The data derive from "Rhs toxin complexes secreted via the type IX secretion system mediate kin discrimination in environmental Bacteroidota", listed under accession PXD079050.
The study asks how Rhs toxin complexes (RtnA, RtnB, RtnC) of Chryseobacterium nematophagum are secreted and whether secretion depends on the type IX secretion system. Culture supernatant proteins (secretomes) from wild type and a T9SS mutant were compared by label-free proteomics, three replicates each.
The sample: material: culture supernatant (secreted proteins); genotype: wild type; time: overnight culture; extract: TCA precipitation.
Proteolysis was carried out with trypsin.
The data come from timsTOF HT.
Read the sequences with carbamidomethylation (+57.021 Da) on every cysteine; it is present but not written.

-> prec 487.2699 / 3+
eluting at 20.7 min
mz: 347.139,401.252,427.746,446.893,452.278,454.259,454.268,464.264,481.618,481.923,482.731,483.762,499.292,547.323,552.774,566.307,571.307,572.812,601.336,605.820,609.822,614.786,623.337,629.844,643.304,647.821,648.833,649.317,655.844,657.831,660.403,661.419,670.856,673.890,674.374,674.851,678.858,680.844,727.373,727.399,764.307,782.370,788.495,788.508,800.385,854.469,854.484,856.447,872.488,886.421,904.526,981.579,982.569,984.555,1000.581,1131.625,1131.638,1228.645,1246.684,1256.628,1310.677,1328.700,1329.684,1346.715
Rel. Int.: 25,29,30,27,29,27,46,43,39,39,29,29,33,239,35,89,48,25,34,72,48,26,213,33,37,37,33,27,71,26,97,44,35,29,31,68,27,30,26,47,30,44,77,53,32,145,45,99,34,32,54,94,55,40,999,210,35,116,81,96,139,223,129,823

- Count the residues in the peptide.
  Peptide length = 13 residues.

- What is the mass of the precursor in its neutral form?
  1458.788 Da; that is (m/z − 1.00728) times 3.

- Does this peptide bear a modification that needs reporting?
  Yes. What should be reported: deamidation on N6.

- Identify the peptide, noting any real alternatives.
  ITNMPN(deam)KLGTNKK
Reliability: 98%

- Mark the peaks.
  547.323 = y_5; 660.403 = y_6; 788.495 = y_7; 1000.581 = y_9; 1131.625 = y_10; 566.307 = y_10²⁺; 623.337 = y_11²⁺; 1346.715 = y_12; 800.385 = b_7; 982.569 = y_9-H2O; 1228.645 = y_11-NH3; 1328.700 = y_12-H2O; 1329.684 = y_12-NH3; 648.833 = b_12-NH3²⁺; 347.139 = internal TNM; 454.268 = internal PN(deam)KL

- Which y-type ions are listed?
  y5, y6, y7, y9, y10, y11 and y12.